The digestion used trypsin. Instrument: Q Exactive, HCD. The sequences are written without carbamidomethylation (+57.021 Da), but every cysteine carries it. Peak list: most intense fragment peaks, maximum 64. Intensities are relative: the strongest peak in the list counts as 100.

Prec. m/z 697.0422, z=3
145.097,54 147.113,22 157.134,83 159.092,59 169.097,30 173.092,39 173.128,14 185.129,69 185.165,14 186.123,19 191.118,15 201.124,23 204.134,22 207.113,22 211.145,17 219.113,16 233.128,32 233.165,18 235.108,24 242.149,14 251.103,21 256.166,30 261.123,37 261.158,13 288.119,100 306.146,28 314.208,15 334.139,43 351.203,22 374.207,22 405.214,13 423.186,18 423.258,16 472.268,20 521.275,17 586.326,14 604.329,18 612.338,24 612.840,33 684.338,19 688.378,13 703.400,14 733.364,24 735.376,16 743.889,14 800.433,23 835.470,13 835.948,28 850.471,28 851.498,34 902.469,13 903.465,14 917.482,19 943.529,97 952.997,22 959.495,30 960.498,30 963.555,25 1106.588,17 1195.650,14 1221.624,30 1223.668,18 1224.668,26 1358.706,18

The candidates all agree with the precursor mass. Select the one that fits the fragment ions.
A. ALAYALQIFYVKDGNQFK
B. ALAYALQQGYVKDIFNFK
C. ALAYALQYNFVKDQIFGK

C, peptide ALAYALQYNFVKDQIFGK. Count of matched b and y ions: 9 for A, 9 for B and 13 for C.

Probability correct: 99%
Assignments: y1 = 147.11, a2 = 157.13, b2 = 185.13, y2-H2O = 186.12, y2 = 204.13, b3 = 256.17, AYA internal = 306.15, y3 = 351.20, LQY internal = 405.21, y12-NH3++ = 735.38, y12++ = 743.89, y13++ = 800.43, y7 = 835.47, y14++ = 835.95, y15++ = 917.48, y16++ = 953.00, y10 = 1195.65, y11 = 1358.71